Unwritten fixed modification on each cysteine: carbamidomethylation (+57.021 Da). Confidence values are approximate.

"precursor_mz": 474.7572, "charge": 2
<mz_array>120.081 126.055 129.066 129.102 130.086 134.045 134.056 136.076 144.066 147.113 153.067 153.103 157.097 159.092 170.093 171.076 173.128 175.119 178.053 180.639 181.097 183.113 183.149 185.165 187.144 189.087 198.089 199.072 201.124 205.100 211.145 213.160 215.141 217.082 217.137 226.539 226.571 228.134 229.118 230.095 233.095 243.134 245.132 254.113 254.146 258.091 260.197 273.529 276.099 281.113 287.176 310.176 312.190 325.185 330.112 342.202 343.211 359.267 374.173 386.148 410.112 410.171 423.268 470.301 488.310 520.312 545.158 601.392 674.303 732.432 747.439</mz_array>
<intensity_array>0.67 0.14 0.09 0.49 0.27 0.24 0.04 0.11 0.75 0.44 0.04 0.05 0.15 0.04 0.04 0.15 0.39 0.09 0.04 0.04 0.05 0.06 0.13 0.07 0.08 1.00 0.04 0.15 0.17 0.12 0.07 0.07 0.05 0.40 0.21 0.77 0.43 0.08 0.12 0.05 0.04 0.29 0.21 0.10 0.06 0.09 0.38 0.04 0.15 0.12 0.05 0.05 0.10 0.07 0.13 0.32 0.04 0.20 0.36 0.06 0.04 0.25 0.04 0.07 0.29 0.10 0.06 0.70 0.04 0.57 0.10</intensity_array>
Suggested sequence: DTMLEVIK
ID confidence: secure, 99%
Could also be: none close
PTMs: none; Error: +0.1 ppm; Cleavages seen: 6 of 7; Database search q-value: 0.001; Taxon: Fervidobacterium changbaicum; Measured neutral mass: 947.500 Da; Order not fixed by the main ion series: D1-T2
What each peak is:
189.087: a2+
601.392: y5+
732.432: y6+
129.102: y1-H2O+
147.113: y1+
217.082: b2+
260.197: y2+
374.173: MLE internal
342.202: LEV internal
488.310: y4+
130.086: y1-NH3+
359.267: y3+
199.072: b2-H2O+
330.112: b3-H2O+
470.301: y4-H2O+

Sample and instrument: Taxon: Fervidobacterium changbaicum. Sample conditions: strain: CBS-1; genome: CP026721. Digested with trypsin. Acquired on Orbitrap Exploris 480.